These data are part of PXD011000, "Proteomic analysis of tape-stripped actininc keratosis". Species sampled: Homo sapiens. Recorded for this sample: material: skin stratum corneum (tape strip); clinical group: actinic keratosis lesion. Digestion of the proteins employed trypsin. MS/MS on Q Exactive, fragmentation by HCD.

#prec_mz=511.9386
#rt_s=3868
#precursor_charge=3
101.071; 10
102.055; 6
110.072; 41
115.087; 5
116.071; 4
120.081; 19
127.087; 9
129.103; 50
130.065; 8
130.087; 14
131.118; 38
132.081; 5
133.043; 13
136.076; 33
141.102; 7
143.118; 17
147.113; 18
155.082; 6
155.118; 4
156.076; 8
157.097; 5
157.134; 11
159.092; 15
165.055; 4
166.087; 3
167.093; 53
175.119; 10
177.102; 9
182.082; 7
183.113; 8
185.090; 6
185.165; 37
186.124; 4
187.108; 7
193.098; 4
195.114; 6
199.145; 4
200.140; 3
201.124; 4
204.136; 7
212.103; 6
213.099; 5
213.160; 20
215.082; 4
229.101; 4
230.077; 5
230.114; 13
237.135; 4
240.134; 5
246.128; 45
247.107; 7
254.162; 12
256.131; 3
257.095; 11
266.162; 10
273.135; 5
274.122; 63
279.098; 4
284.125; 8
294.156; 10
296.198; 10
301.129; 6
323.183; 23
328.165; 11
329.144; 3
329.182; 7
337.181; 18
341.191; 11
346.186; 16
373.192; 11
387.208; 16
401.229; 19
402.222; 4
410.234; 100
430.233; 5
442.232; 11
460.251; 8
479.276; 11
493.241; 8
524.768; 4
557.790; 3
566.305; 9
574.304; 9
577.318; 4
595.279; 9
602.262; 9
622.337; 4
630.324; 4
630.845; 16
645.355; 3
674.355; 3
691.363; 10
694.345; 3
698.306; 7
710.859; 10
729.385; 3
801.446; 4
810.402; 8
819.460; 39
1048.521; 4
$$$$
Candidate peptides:
* IC(cam)LVNDPRPQH(cam)K	good
Molecular formula: C65H108N22O19S; Mass error: +3.8 ppm; Share of listed intensity explained: 44%; Bonds covered: 8 of 11; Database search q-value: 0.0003; Residues whose order the peaks leave open: N5-D6, P7-R8, P9-Q10
Peak labels:
- 101.071: imm. Q
- 110.072: imm. H
- 129.103: y1-H2O
- 130.087: y1-NH3
- 133.043: imm. C(cam)
- 147.113: y1
- 246.128: a2
- 274.122: b2
- 323.183: y2-H2O
- 329.144: internal VND
- 341.191: y2
- 373.192: internal C(cam)LV
- 387.208: b3
- 410.234: y6²⁺
- 442.232: internal LVND
- 479.276: internal PRPQ
- 524.768: y8²⁺
- 566.305: y4
- 574.304: y9²⁺
- 622.337: y10-NH3²⁺
- 630.845: y10²⁺
- 694.345: b11²⁺
- 710.859: y11²⁺
- 819.460: y6
- 1048.521: y8